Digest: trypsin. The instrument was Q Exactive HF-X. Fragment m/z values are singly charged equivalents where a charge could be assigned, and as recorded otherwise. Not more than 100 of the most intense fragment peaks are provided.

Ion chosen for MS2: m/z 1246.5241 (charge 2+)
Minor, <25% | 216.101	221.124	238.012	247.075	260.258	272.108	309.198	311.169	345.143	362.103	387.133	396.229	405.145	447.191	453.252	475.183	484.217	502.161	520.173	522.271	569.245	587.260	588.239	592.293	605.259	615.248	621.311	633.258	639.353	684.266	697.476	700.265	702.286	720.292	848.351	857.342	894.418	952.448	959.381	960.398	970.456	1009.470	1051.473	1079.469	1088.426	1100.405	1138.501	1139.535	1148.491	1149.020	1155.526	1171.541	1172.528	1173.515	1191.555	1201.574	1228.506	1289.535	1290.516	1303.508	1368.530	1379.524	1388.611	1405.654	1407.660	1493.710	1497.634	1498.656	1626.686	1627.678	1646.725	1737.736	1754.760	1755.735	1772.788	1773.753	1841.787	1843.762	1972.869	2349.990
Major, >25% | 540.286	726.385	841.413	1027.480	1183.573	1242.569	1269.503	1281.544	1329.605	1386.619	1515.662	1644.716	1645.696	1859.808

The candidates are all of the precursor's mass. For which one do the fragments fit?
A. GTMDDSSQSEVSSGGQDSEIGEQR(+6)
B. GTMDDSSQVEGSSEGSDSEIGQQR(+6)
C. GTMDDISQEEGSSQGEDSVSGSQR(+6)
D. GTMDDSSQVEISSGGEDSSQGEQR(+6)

GTMDDISQEEGSSQGEDSVSGSQR(+6), candidate C.

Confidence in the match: 99%
Peak identities:
216.101 → internal SQ
247.075 → internal MD
272.108 → b3-H2O
309.198 → y2
345.143 → internal SQE
362.103 → internal MDD
387.133 → b4-H2O
396.229 → y3
405.145 → b4
453.252 → y4
475.183 → internal MDDI
502.161 → b5-H2O
520.173 → b5
522.271 → y5-H2O
540.286 → y5
605.259 → a6
615.248 → b6-H2O
633.258 → b6
639.353 → y6
702.286 → b7-H2O
720.292 → b7
726.385 → y7
841.413 → y8
848.351 → b8
952.448 → y9-H2O
959.381 → b9-H2O
970.456 → y9
1009.470 → y10-H2O
1027.480 → y10
1088.426 → b10-H2O
1138.501 → y11-NH3
1155.526 → y11
1242.569 → y12
1329.605 → y13
1386.619 → y14
1497.634 → y15-H2O
1498.656 → y15-NH3
1515.662 → y15
1626.686 → y16-H2O
1627.678 → y16-NH3
1644.716 → y16
1754.760 → y17-H2O
1755.735 → y17-NH3
1772.788 → y17
1841.787 → y18-H2O
1859.808 → y18
1972.869 → y19